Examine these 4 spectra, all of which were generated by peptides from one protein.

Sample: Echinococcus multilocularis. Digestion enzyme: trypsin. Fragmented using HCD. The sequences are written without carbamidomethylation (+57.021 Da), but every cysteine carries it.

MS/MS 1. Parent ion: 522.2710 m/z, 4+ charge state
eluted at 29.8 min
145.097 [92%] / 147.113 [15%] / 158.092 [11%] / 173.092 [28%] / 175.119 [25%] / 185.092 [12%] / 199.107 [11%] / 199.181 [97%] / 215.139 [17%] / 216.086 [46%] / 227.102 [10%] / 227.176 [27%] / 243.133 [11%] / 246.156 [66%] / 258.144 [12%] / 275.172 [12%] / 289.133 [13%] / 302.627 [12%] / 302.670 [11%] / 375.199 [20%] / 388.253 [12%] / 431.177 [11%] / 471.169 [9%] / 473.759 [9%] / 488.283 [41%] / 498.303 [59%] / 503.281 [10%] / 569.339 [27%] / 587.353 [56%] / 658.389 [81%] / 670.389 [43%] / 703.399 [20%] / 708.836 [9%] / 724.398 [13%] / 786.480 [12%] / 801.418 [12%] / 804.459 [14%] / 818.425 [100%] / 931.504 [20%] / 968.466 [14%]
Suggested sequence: TALRIDPEEDCKAVLEAR [0.99]
Annotated peaks: a(2) (145.097), y(1)-NH3 (158.092), b(2) (173.092), y(1) (175.119), internal PE-CO (199.107), internal LE-CO (215.139), internal PE (227.102), internal LE (243.133), y(2) (246.156), internal CK (289.133), y(3) (375.199), internal DPEE (471.169), y(8)++ (473.759), y(4) (488.283), internal LRID (498.303), y(5)-H2O (569.339), y(5) (587.353), y(6) (658.389), b(6) (670.389), y(12)++ (708.836), y(7) (786.480)

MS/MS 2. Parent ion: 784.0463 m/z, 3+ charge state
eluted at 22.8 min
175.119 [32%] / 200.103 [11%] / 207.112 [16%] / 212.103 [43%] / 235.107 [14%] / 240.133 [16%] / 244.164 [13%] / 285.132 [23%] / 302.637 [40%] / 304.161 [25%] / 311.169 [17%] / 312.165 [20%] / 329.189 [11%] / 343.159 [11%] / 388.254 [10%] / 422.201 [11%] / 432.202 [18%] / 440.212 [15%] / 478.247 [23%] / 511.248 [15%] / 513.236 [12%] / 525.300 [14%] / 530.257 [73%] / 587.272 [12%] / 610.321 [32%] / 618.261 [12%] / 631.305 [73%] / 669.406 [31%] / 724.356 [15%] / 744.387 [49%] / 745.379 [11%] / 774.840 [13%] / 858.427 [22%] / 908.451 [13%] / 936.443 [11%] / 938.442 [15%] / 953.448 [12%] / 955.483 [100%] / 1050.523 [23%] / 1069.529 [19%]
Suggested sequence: (pyro)-QKAEAVNTQAQENPNITPEER [0.99]
Annotated peaks: y(1) (175.119), internal QA (200.103), internal NP (212.103), b(2) (240.133), y(2) (304.161), b(3) (311.169), b(4)-H2O (422.201), b(4) (440.212), y(8)++ (478.247), b(5) (511.248), y(4)-NH3 (513.236), y(4) (530.257), b(6) (610.321), y(5) (631.305), b(7) (724.356), y(6) (744.387), y(7) (858.427), b(9)-NH3 (936.443), y(8)-NH3 (938.442), y(8) (955.483), y(9) (1069.529)

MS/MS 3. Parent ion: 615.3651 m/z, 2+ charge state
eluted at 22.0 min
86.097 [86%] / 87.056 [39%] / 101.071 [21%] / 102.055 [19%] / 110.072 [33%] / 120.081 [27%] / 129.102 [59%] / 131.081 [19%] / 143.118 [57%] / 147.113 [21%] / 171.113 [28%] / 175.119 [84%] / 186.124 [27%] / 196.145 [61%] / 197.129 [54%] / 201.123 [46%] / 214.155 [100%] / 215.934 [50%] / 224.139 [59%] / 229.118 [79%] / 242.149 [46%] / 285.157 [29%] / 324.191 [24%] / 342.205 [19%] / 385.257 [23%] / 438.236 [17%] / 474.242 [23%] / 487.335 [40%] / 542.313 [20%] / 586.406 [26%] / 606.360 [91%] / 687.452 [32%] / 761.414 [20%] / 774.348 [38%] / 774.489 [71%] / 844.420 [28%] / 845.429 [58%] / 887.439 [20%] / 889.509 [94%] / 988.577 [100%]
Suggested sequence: QLVDSTVALRK [0.99]
Annotated peaks: imm L/I (86.097), a(1) (101.071), y(1)-H2O (129.102), internal VA-CO (143.118), y(1) (147.113), internal VA (171.113), internal TV (201.123), a(2) (214.155), b(2)-H2O (224.139), b(2) (242.149), b(3)-NH3 (324.191), b(4)-H2O (438.236), y(4) (487.335), b(10)++ (542.313), y(5) (586.406), parent-H2O++ (606.360), y(6) (687.452), y(7) (774.489), y(8) (889.509), y(9) (988.577)

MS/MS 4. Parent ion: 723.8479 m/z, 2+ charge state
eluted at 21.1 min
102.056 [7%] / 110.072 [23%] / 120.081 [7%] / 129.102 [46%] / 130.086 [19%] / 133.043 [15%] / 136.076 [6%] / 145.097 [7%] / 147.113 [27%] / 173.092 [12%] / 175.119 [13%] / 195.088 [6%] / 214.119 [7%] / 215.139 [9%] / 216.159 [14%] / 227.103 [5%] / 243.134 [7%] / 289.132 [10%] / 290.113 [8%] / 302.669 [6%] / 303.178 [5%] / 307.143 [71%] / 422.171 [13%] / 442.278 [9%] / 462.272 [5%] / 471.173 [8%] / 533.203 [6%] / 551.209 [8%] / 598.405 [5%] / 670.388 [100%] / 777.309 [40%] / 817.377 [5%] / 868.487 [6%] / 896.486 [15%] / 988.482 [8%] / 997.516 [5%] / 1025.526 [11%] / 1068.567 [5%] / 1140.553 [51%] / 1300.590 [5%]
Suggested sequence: TALRIDPEEDCK [0.99]
Annotated peaks: imm E (102.056), y(1)-H2O (129.102), y(1)-NH3 (130.086), imm C(cam) (133.043), a(2) (145.097), y(1) (147.113), b(2) (173.092), internal PE (227.103), y(2)-H2O (289.132), y(2)-NH3 (290.113), y(2) (307.143), y(3) (422.171), b(4) (442.278), internal DPEE (471.173), y(4)-H2O (533.203), y(4) (551.209), b(6) (670.388), y(6) (777.309), a(8) (868.487), b(8) (896.486), b(9) (1025.526), b(10) (1140.553), b(11) (1300.590)

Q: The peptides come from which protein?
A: Thyroid hormone receptor interactor 10 (EmuJ_000125900, A0A087VYS2).

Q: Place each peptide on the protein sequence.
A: QKAEAVNTQAQENPNITPEER (152-172), QLVDSTVALRK (247-257), TALRIDPEEDCK (258-269), TALRIDPEEDCKAVLEAR (258-275).

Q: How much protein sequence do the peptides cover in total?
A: Covered: 50 of 539 residues = 9%.